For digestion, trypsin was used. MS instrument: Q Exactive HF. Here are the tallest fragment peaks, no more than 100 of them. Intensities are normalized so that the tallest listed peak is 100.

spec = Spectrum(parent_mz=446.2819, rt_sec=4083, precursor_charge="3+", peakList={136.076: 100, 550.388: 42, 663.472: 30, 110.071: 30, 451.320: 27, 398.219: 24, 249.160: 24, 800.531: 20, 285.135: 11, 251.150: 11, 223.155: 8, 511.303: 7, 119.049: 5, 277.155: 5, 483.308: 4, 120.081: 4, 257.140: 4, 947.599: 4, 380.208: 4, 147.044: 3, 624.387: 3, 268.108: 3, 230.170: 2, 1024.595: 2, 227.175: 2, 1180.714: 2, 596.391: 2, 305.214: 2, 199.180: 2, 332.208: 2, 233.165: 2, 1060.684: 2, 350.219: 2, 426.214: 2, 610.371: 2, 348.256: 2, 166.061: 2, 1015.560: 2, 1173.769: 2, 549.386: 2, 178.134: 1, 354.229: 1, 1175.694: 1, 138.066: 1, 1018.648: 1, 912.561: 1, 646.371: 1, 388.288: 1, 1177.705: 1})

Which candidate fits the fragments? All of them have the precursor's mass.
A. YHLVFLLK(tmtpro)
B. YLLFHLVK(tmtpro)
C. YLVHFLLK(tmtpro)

YLLFHLVK(tmtpro) (B).

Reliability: 0.99
What each peak is: 110.071 = imm H; 120.081 = imm F; 136.076 = imm Y; 199.180 = internal LL-CO; 223.155 = internal HL-CO; 227.175 = internal LL; 249.160 = a2; 251.150 = internal HL; 257.140 = internal FH-CO; 277.155 = b2; 285.135 = internal FH; 305.214 = tag ion; 350.219 = internal HLV; 398.219 = internal LFH; 451.320 = y1; 511.303 = internal LLFH; 550.388 = y2; 663.472 = y3; 800.531 = y4; 947.599 = y5; 1060.684 = y6; 1173.769 = y7